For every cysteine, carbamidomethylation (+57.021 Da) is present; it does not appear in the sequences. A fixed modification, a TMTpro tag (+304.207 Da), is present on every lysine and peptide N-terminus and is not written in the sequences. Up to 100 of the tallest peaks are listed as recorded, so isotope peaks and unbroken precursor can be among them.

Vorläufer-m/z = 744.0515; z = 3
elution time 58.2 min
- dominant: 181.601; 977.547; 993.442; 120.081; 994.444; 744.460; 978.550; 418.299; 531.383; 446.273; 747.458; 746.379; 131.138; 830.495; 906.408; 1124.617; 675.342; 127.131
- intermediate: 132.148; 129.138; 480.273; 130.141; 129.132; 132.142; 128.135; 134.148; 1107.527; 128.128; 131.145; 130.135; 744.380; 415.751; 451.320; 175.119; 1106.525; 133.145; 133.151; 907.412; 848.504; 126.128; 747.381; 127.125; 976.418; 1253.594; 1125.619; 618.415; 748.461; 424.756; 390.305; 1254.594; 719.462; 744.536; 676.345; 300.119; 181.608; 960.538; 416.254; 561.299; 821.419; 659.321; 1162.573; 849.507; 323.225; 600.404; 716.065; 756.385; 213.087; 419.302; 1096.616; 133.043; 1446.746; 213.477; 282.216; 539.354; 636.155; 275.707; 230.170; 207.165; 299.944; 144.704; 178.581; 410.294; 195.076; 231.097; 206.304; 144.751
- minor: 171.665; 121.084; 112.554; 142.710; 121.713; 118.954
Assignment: ILSETEFLSCANDASIR
How sure: 99%
Other contenders: none close
Modified residues: only the fixed ones; Chemical formula: C89[13C]7H157N23[15N]2O33S; Theoretical neutral mass: 2229.1272 Da; Precursor mass error: +2.5 ppm; Bond coverage: 14 of 16; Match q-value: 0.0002; Neutral mass: 2229.133 Da; Peptide ends: one end was not made by the enzyme
Assignments:
- 120.081: imm(F)
- 121.084: imm(F) iso1
- 126.128: reporter
- 127.125: reporter
- 127.131: reporter
- 128.128: reporter
- 128.135: reporter
- 129.132: reporter
- 129.138: reporter
- 130.135: reporter
- 130.141: reporter
- 131.138: reporter
- 131.145: reporter
- 132.142: reporter
- 132.148: reporter
- 133.043: imm(C(cam))
- 133.145: reporter
- 133.151: reporter
- 134.148: reporter
- 175.119: y1
- 213.087: int ET-H2O
- 231.097: int ET
- 390.305: a1
- 418.299: b1
- 419.302: b1 iso1
- 446.273: y4
- 531.383: b2
- 561.299: y5
- 600.404: b3-H2O
- 618.415: b3
- 675.342: y6
- 676.345: y6 iso1
- 719.462: a4
- 746.379: y7
- 747.381: y7 iso1
- 747.458: b4
- 748.461: b4 iso1
- 830.495: b5-H2O
- 848.504: b5
- 849.507: b5 iso1
- 906.408: y8
- 907.412: y8 iso1
- 976.418: y9-NH3
- 977.547: b6
- 978.550: b6 iso1
- 993.442: y9
- 994.444: y9 iso1
- 1096.616: a7
- 1106.525: y10
- 1107.527: y10 iso1
- 1124.617: b7
- 1125.619: b7 iso1
- 1253.594: y11
- 1254.594: y11 iso1

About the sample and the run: The sample under study is from Mus musculus. Sample details: multiplex: pooled TMTpro-16plex channels of mixed experimental conditions. Proteins were digested with trypsin. Setup: Orbitrap Eclipse, HCD.